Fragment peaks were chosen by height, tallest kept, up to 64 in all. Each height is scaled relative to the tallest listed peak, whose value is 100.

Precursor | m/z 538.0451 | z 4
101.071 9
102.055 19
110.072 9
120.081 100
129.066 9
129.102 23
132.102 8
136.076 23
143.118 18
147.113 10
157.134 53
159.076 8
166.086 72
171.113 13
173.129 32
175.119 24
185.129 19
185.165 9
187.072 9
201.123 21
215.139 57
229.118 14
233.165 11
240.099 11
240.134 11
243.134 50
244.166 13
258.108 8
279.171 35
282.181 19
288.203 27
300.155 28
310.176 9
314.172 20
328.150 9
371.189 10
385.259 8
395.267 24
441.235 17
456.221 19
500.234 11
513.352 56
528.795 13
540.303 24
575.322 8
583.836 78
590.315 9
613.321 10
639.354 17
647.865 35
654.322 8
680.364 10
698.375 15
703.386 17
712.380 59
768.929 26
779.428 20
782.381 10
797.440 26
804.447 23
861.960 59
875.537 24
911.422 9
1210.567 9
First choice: LEAIDAIEQPSRPTDKPLR
Probability correct: 0.99
Modifications: none
Formula: C93H157N27O31
Calculated monoisotopic mass: 2148.1539 Da
Precursor error: -1.2 ppm
Matched intensity: 44%
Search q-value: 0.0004
From protein: Elongation factor 1-alpha (TEF1, P02994)
Protein positions: 227-245
Precursor neutral mass: 2148.151 Da
Annotation: 101.071 Q immonium; 102.055 E immonium; 175.119 y1; 215.139 a2; 243.134 b2; 288.203 y2; 300.155 int(AID); 314.172 b3; 385.259 y3; 513.352 y4; 575.322 y10-NH3++; 583.836 y10++; 613.321 b6; 639.354 y11-NH3++; 647.865 y11++; 654.322 int(PSRPTD); 703.386 y12-H2O++; 712.380 y12++; 768.929 y13++; 804.447 y14++; 861.960 y15++

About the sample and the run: The biological material was derived from Saccharomyces cerevisiae. Conditions of this sample: material: affinity-purified protein complexes from cell lysate; medium: YPD rich medium; time: grown to OD600 1.0; extract: anti-FLAG or IgG bead affinity purification, on-bead trypsin digest. Digestion protease: trypsin. Tandem mass spectra were obtained on Q Exactive HF by means of HCD fragmentation.